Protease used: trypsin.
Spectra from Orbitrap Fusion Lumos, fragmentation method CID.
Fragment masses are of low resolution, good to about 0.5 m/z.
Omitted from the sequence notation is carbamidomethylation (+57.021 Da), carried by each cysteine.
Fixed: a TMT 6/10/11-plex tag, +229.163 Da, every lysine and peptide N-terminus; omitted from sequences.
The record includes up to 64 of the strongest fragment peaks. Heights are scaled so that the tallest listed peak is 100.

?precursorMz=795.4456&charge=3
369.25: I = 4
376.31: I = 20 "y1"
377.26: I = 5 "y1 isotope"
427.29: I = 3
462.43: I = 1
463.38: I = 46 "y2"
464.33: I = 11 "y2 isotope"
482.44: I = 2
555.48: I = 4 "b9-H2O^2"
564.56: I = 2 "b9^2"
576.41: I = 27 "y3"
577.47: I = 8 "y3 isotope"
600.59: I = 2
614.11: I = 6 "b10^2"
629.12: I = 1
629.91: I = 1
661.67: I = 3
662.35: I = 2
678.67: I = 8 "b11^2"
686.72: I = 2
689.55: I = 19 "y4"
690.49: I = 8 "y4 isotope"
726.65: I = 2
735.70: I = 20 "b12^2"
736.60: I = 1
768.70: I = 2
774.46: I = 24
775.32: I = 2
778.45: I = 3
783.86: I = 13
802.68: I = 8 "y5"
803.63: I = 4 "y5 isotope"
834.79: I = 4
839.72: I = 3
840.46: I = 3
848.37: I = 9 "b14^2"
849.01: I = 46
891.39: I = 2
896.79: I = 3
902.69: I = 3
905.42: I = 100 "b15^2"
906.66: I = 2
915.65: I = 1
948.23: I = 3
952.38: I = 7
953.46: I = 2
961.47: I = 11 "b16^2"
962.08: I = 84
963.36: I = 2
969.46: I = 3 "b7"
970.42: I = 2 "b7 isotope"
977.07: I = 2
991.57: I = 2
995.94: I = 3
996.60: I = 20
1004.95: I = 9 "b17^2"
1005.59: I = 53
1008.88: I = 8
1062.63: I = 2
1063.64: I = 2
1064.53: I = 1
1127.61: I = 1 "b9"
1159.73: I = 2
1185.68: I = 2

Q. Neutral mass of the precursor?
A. The expression (m/z − 1.00728) × 3 evaluates to 2383.315 Da.

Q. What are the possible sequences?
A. SNHSAQDSAVENLLLLSK
ID confidence: 99%

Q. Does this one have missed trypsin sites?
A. Missed sites: 0.

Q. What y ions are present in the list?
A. y1, y2, y3, y4 and y5.

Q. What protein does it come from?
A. DNA-binding protein Ikaros (IKZF1, Q13422), residues 361 to 378.